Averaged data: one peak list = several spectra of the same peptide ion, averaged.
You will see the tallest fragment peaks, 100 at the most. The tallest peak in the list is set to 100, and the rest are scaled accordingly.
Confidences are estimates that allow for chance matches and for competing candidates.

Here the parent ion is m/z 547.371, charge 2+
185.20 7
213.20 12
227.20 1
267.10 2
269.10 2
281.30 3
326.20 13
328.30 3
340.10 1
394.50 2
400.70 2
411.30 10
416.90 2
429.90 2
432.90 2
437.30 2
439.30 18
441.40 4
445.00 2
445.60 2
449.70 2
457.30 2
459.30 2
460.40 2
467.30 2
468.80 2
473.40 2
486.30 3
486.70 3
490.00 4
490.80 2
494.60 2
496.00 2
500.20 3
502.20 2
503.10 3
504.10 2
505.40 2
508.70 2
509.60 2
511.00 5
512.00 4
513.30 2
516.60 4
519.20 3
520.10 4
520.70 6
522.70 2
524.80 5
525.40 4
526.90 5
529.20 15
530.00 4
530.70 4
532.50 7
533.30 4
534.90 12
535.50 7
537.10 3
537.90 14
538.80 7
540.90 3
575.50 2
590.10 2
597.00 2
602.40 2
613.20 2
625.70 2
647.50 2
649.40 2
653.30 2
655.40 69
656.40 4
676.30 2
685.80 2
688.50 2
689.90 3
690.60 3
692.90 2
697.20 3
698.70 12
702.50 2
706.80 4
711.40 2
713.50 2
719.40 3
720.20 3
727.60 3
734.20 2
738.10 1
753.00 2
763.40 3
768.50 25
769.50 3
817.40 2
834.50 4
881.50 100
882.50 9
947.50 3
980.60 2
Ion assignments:
  655.40 y6
  768.50 y7
  881.50 y8
  213.20 b2
  326.20 b3
  439.30 b4
  763.40 b7
  834.50 b8
  185.20 a2
  411.30 a4
  656.40 y6 iso1
  769.50 y7 iso1
  882.50 y8 iso1
Candidate: IVLLPINALK
Assignment confidence: 99%
Could also be: none found
PTMs: none | Molecular formula: C53H96N12O12 | Calculated mass: 1092.7271 Da | Share of listed intensity explained: 50% | From protein: Pre-rRNA-processing protein rix1 (rix1, P87243) | Residues: 304-313 | Organism: Schizosaccharomyces pombe | Order not fixed by the main ion series: I1-V2, P5-N7, L9-K10

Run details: The sample was obtained from Schizosaccharomyces pombe. Fragmentation used: CID. Fragment m/z values are accurate only to about 0.5.